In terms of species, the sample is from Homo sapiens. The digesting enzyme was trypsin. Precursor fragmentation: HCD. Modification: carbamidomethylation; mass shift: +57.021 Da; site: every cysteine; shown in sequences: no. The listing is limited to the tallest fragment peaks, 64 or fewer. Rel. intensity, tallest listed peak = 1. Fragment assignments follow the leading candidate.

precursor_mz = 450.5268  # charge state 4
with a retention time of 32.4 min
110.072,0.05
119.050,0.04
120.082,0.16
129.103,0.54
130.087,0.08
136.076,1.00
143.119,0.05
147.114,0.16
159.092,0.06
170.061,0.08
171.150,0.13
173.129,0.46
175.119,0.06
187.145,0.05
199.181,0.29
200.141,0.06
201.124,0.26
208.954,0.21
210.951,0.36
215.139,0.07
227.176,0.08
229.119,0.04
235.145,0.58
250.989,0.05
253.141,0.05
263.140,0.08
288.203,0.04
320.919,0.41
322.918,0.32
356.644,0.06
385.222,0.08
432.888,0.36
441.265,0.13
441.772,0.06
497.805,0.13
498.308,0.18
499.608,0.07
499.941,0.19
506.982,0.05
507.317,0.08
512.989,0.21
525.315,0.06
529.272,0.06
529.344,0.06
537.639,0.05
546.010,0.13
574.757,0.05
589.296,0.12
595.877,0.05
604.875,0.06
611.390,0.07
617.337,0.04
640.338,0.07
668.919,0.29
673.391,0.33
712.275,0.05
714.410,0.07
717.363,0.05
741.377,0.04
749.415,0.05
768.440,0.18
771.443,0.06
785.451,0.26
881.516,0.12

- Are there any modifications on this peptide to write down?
  None to report.

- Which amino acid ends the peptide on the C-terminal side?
  K = lysine.

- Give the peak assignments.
  * 147.114 = y1+ +K
* 525.315 = y4+ +HLQ
* 640.338 = y5+ +D
* 768.440 = y6+ +K
* 881.516 = y7+ +I
* 441.265 = y7++
* 497.805 = y8++ +I
* 604.875 = y10++ +TI
* 668.919 = y11++ +K
* 512.989 = y13+++ +TV
* 546.010 = y14+++ +V
* 263.140 = b2+ +YV
* 129.103 = y1-H2O+
* 130.087 = y1-NH3+
* 595.877 = y10-H2O++
* 507.317 = b9-H2O++
* 235.145 = a2+
* 110.072 = Imm-H
* 136.076 = Imm-Y

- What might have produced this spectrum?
  #1 YVTVKTIIIKDHLQK - 99%